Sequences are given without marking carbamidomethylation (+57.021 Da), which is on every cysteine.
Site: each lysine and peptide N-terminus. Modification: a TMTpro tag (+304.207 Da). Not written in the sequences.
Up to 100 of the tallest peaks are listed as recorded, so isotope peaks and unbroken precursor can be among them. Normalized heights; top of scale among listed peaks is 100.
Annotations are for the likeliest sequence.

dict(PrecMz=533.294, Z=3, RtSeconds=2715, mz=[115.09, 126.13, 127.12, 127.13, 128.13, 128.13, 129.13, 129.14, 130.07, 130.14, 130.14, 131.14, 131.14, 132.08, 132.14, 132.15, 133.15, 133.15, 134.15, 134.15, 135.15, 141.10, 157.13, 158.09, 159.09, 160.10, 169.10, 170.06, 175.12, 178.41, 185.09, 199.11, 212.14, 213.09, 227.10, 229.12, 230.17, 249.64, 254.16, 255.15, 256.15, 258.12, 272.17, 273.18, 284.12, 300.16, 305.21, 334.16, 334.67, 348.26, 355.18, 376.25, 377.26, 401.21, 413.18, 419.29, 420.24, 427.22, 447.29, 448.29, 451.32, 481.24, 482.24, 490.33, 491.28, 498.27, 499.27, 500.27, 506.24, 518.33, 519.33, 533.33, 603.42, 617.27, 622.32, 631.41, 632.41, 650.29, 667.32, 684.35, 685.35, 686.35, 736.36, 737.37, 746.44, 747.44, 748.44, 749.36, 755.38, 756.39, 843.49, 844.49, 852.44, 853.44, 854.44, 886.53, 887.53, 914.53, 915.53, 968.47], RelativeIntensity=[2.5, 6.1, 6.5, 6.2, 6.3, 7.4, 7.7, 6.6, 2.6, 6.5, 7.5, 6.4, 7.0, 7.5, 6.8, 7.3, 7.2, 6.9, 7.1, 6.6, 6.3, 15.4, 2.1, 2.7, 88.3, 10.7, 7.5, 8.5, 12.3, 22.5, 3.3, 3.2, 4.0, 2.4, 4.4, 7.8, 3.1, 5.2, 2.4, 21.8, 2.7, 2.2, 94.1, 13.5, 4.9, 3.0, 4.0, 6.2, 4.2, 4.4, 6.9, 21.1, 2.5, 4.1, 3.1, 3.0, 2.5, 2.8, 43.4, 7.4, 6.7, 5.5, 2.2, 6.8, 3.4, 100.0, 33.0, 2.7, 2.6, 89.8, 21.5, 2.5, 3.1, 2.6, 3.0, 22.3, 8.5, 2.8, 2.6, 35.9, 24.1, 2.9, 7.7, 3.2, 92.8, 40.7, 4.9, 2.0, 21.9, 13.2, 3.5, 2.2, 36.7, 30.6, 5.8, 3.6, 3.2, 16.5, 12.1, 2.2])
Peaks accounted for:
m/z 126.13: reporter
m/z 127.12: reporter
m/z 127.13: reporter
m/z 128.13: reporter
m/z 128.13: reporter
m/z 129.13: reporter
m/z 129.14: reporter
m/z 130.14: reporter
m/z 130.14: reporter
m/z 131.14: reporter
m/z 131.14: reporter
m/z 132.14: reporter
m/z 132.15: reporter
m/z 133.15: reporter
m/z 133.15: reporter
m/z 134.15: reporter
m/z 134.15: reporter
m/z 135.15: reporter
m/z 141.10: internal PA-CO
m/z 158.09: y1-NH3
m/z 159.09: immonium W
m/z 160.10: immonium W 13C
m/z 169.10: internal PA
m/z 175.12: y1
m/z 185.09: internal DP-CO
m/z 199.11: internal PE-CO
m/z 213.09: internal DP
m/z 227.10: internal PE
m/z 229.12: internal LD
m/z 249.64: y4^2
m/z 254.16: y2-H2O
m/z 255.15: y2-NH3
m/z 256.15: y2-NH3 13C
m/z 258.12: internal AW
m/z 272.17: y2
m/z 273.18: y2 13C
m/z 284.12: internal DPA
m/z 300.16: internal ALD
m/z 305.21: whole tag
m/z 334.16: y5-NH3^2
m/z 334.67: y5-NH3^2 13C
m/z 348.26: a1
m/z 355.18: internal PAW
m/z 376.25: b1
m/z 377.26: b1 13C
m/z 401.21: y3
m/z 413.18: internal WPE
m/z 419.29: a2
m/z 447.29: b2
m/z 448.29: b2 13C
m/z 481.24: y4-NH3
m/z 482.24: y4-NH3 13C
m/z 490.33: a3
m/z 498.27: y4
m/z 499.27: y4 13C
m/z 500.27: y4 13C2
m/z 518.33: b3
m/z 519.33: b3 13C
m/z 603.42: a4
m/z 631.41: b4
m/z 632.41: b4 13C
m/z 667.32: y5-NH3
m/z 684.35: y5
m/z 685.35: y5 13C
m/z 686.35: y5 13C2
m/z 746.44: b5
m/z 747.44: b5 13C
m/z 748.44: b5 13C2
m/z 755.38: y6
m/z 756.39: y6 13C
m/z 843.49: b6
m/z 844.49: b6 13C
m/z 852.44: y7
m/z 853.44: y7 13C
m/z 854.44: y7 13C2
m/z 886.53: a7
m/z 887.53: a7 13C
m/z 914.53: b7
m/z 915.53: b7 13C
Top hit: AAALDPAWPEPR (prob. 99%)
Monoisotopic mass: 1596.8585 Da | Share of listed intensity explained: 92% | Backbone bonds with an ion: 11 of 11 | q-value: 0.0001 | From protein: Tetratricopeptide repeat protein 5 (TTC5, Q8N0Z6) | Species: Homo sapiens | Stretches of unproven order: none

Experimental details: organism=Homo sapiens. Proteolysis was carried out with trypsin. Tandem mass spectra were obtained on Orbitrap Fusion Lumos by means of HCD fragmentation.